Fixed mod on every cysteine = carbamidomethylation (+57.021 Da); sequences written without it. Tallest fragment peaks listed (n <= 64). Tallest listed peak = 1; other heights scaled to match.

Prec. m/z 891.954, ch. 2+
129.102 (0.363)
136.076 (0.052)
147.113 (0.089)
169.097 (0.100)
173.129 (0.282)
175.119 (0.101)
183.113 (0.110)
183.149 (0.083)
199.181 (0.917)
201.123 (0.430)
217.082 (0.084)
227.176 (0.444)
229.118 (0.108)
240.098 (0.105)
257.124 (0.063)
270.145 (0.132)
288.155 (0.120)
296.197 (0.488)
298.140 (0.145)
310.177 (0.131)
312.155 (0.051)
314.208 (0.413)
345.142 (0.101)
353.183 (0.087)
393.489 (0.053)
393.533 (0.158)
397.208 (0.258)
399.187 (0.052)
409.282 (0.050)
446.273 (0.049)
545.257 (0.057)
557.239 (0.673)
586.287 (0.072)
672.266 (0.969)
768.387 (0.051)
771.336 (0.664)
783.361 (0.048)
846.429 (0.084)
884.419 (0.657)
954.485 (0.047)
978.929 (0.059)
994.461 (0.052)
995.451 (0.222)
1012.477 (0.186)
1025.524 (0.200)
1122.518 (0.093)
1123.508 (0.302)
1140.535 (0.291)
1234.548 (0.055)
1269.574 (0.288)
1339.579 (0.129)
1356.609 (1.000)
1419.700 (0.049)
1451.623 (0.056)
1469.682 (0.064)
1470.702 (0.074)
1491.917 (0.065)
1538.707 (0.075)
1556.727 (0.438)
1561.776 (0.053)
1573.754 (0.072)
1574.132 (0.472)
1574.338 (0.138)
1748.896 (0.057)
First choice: LISLSEQQLVDCSYK
Est. probability: 99%
Next best: none close
Modified residues: only the fixed ones
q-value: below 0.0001
Observed mass: 1781.893 Da
Peak annotations:
129.102 (0.363) y1-H2O+
136.076 (0.052) imm(Y)
147.113 (0.089) y1+
169.097 (0.100) n/a
173.129 (0.282) internal IS-CO
175.119 (0.101) n/a
183.113 (0.110) internal IS-H2O
183.149 (0.083) n/a
199.181 (0.917) a2+
201.123 (0.430) internal IS
217.082 (0.084) internal SE
227.176 (0.444) b2+
229.118 (0.108) n/a
240.098 (0.105) n/a
257.124 (0.063) internal QQ
270.145 (0.132) internal SLS-H2O
288.155 (0.120) internal SLS
296.197 (0.488) b3-H2O+
298.140 (0.145) n/a
310.177 (0.131) y2+
312.155 (0.051) n/a
314.208 (0.413) b3+
345.142 (0.101) internal SEQ
353.183 (0.087) n/a
393.489 (0.053) n/a
393.533 (0.158) n/a
397.208 (0.258) y3+
399.187 (0.052) n/a
409.282 (0.050) b4-H2O+
446.273 (0.049) n/a
545.257 (0.057) n/a
557.239 (0.673) y4+
586.287 (0.072) n/a
672.266 (0.969) y5+
768.387 (0.051) n/a
771.336 (0.664) y6+
783.361 (0.048) n/a
846.429 (0.084) n/a
884.419 (0.657) y7+
954.485 (0.047) n/a
978.929 (0.059) n/a
994.461 (0.052) y8-H2O+
995.451 (0.222) y8-NH3+
1012.477 (0.186) y8+
1025.524 (0.200) n/a
1122.518 (0.093) y9-H2O+
1123.508 (0.302) y9-NH3+
1140.535 (0.291) y9+
1234.548 (0.055) n/a
1269.574 (0.288) y10+
1339.579 (0.129) y11-NH3+
1356.609 (1.000) y11+
1419.700 (0.049) n/a
1451.623 (0.056) n/a
1469.682 (0.064) y12+
1470.702 (0.074) n/a
1491.917 (0.065) n/a
1538.707 (0.075) y13-H2O+
1556.727 (0.438) y13+
1561.776 (0.053) n/a
1573.754 (0.072) n/a
1574.132 (0.472) n/a
1574.338 (0.138) n/a
1748.896 (0.057) n/a

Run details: Source species: Schistosoma mansoni. Digestion protease: trypsin.